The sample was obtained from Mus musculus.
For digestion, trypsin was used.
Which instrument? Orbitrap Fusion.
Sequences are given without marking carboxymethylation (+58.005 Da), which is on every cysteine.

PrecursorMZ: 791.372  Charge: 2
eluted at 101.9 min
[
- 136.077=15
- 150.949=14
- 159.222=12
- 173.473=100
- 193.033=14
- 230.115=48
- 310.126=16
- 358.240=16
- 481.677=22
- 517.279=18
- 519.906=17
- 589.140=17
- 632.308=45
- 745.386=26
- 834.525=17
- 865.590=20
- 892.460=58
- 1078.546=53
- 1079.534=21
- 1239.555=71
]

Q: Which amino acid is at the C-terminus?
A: Arginine [R].

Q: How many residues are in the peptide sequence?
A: It contains 14 residues.

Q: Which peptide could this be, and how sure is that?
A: TGALCWFLDEAAAR
Chance of being right: 0.99

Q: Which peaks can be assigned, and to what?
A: 230.115 b3, 517.279 y5, 632.308 y6, 745.386 y7, 892.460 y8, 1078.546 y9, 1239.555 y10

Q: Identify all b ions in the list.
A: b3.

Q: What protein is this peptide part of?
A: 6-phosphogluconolactonase (Pgls, Q9CQ60), residues 232 to 245.

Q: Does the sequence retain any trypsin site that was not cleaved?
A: Missed sites: 0.